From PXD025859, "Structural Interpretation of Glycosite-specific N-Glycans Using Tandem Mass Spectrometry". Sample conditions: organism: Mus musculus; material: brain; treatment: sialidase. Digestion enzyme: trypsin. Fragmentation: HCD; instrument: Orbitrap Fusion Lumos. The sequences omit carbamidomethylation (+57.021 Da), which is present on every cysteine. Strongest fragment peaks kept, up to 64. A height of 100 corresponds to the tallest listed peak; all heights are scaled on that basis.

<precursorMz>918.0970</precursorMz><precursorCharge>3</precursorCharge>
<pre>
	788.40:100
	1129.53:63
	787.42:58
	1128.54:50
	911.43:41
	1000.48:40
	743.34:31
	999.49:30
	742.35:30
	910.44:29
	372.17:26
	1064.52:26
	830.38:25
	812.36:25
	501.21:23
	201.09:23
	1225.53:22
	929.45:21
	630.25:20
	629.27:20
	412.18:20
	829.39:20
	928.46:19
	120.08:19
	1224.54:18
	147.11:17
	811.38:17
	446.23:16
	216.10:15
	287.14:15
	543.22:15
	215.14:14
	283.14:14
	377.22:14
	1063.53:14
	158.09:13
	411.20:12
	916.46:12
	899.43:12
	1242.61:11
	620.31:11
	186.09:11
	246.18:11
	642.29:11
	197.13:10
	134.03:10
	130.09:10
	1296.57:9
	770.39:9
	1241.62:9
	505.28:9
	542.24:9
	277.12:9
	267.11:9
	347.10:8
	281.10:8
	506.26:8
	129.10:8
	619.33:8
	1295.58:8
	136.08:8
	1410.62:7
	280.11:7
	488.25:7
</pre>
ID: AYHEQLSVAEITN[Deamidated]ACFEPAN[Deamidated]QMVK (0.60); AYHEQLSVAEITN[Deamidated]ACFEPANQ[Deamidated]MVK (0.30); AYHEQLSVAEITNACFEPAN[Deamidated]QMVK as its M+1 isotope (0.05)
Precursor neutral mass: 2751.269 Da
Ion assignments for the leading candidate: 788.40 y7+; 1128.54 b10+; 911.43 b8-NH3+; 999.49 b9+; 742.35 b6+; 910.44 b8-H2O+; 372.17 b3+; 1064.52 y9+; 812.36 b7-NH3+; 501.21 b4+; 201.09 internal AE; 629.27 b5+; 412.18 internal PAN[Deamidated]Q; 829.39 b7+; 928.46 b8+; 120.08 imm. F; 1224.54 y10+; 147.11 y1+; 811.38 b7-H2O+; 543.22 internal PAN[Deamidated]QM; 215.14 internal IT; 377.22 y3+; 899.43 y8-H2O+; 1242.61 b11+ 13C; 620.31 y5+; 246.18 y2+; 642.29 internal PAN[Deamidated]QMV; 197.13 internal IT-H2O; 130.09 y1-NH3+; 1241.62 b11+; 505.28 y4+; 277.12 internal FE; 267.11 internal HE; 347.10 internal N[Deamidated]AC; 129.10 y1-H2O+; 1295.58 y11+; 136.08 imm. Y; 1410.62 y12+; 488.25 y4-NH3+